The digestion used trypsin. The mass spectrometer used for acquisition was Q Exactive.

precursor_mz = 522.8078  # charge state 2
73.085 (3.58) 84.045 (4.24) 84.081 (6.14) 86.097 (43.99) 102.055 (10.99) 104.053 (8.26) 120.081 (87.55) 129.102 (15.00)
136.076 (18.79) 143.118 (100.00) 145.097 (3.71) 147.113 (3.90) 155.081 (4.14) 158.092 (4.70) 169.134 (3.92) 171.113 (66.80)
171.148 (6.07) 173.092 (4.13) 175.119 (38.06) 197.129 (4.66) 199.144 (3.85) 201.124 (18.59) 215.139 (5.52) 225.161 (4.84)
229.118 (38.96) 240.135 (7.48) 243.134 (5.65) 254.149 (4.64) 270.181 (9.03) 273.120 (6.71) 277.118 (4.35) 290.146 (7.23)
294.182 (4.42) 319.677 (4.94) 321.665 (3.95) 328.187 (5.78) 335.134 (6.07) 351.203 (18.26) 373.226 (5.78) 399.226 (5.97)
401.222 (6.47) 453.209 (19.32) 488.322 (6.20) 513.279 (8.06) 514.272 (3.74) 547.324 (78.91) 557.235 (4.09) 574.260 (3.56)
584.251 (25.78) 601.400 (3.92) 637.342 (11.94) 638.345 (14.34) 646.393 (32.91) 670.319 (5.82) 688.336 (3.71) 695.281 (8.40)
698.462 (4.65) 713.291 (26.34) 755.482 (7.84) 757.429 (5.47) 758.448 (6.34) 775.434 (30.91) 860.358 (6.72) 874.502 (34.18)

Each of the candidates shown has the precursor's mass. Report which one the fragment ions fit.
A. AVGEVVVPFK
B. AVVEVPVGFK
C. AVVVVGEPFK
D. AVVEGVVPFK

Candidate B: AVVEVPVGFK.

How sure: high
Fragment assignments: 84.05 -> imm. E-H2O, 84.08 -> imm. K-NH3, 102.06 -> imm. E, 120.08 -> imm. F, 129.10 -> y1-H2O, 143.12 -> a2, 147.11 -> y1, 169.13 -> internal VP-CO, 171.11 -> b2, 171.15 -> internal VV-CO, 197.13 -> internal VP, 199.14 -> internal VV, 201.12 -> internal VE-CO, 229.12 -> internal VE, 254.15 -> internal PVG, 270.18 -> b3, 294.18 -> y2, 328.19 -> internal VVE, 351.20 -> y3, 399.23 -> b4, 547.32 -> y5, 646.39 -> y6, 757.43 -> y7-H2O, 775.43 -> y7, 874.50 -> y8